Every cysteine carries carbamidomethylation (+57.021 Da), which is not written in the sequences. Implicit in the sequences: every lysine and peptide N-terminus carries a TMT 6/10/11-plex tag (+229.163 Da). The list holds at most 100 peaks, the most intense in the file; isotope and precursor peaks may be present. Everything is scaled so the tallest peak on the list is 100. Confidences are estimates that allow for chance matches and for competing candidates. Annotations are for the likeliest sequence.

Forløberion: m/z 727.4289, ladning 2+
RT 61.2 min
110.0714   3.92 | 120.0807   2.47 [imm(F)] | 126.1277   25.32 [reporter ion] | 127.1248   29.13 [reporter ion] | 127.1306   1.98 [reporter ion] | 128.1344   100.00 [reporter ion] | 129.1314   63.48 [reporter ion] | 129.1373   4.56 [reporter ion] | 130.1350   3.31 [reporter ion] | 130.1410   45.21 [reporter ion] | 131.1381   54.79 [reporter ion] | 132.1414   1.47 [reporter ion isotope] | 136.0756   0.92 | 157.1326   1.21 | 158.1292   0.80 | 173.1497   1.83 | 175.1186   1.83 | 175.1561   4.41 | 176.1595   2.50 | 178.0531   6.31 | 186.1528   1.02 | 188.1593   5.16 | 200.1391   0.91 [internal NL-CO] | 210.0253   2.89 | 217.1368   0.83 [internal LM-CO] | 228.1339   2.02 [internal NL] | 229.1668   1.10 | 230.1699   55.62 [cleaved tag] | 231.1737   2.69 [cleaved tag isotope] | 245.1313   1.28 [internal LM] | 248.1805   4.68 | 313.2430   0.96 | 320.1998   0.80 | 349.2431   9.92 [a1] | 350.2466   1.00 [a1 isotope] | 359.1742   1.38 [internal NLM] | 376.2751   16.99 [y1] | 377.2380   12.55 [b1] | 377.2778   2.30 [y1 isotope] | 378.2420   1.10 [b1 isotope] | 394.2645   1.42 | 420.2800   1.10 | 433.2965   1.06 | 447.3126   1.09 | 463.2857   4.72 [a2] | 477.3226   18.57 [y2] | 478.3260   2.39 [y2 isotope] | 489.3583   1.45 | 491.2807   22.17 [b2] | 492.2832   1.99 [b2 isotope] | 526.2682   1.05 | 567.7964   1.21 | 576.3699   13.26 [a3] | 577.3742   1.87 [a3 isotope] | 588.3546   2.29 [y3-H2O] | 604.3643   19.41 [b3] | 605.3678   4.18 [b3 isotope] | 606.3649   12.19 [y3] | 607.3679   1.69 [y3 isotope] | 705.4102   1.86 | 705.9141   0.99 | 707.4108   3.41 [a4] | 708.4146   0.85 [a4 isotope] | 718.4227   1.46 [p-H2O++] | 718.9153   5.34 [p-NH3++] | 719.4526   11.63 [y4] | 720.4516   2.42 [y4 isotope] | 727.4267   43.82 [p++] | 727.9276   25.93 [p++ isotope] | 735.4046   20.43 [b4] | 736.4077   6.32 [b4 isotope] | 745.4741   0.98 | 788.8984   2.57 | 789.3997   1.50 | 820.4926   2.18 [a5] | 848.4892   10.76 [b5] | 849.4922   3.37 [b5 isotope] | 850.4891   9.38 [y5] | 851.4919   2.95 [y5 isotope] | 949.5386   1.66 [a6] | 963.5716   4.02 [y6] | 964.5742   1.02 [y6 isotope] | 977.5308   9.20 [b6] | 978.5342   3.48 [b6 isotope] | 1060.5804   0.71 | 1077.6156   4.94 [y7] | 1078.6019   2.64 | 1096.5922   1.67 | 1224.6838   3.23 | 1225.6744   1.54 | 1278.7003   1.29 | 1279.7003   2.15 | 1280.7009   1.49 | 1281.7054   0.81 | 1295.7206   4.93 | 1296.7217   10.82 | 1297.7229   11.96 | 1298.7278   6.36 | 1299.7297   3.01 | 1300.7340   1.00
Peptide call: FNLMLETK - firm
Mods: only the fixed ones | Chemical formula: C61[13C]8H114N12[15N]2O17S | Calculated monoisotopic mass: 1452.8416 Da | Error: +1.1 ppm | Bond coverage: 7 of 7 | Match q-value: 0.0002

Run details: Proteins were subjected to digestion with trypsin.